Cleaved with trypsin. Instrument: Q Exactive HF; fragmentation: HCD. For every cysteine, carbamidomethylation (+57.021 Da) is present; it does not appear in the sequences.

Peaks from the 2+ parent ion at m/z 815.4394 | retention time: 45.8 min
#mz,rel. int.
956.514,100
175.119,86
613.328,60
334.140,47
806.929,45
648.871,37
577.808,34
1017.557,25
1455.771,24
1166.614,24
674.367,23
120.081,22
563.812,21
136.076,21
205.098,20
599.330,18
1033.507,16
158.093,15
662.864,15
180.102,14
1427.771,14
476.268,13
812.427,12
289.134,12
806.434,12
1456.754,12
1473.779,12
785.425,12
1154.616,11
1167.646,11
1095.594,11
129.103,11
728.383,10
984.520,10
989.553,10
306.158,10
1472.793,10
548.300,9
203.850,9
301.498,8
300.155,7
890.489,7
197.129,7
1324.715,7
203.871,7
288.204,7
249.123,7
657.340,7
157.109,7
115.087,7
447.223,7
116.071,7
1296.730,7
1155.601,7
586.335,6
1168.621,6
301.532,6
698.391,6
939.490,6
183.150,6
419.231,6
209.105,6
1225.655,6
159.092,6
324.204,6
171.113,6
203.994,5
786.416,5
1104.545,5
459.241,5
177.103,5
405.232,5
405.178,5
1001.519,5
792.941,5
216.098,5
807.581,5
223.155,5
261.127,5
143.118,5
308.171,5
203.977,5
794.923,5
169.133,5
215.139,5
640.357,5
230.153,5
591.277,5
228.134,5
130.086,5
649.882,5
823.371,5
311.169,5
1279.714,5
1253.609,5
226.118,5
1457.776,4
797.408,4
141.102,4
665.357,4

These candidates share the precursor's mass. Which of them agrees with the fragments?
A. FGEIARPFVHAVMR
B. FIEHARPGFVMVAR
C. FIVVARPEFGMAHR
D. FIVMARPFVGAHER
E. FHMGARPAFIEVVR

The answer is FGEIARPFVHAVMR, option A.

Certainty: 99%
Matched peaks:
mz,ion
120.081,immonium F
143.118,internal AV-CO
157.109,y1-H2O
158.093,y1-NH3
171.113,internal AV
175.119,y1
177.103,a2
205.098,b2
209.105,internal HA
289.134,y2-NH3
300.155,internal GEI
306.158,y2
308.171,internal VHA
334.140,b3
405.232,y3
419.231,a4
447.223,b4
459.241,y4-NH3
476.268,y4
548.300,y9-NH3^2+
577.808,b10^2+
613.328,y5
640.357,y11-NH3^2+
648.871,y11^2+
657.340,b6-NH3
662.864,b12^2+
674.367,b6
728.383,b13^2+
806.434,prec-H2O^2+
806.929,prec-NH3^2+
939.490,y8-NH3
956.514,y8
989.553,a9
1017.557,b9
1095.594,y9-NH3
1154.616,b10
1166.614,y10-NH3
1225.655,b11
1279.714,y11-NH3
1296.730,y11
1324.715,b12
1427.771,a13
1455.771,b13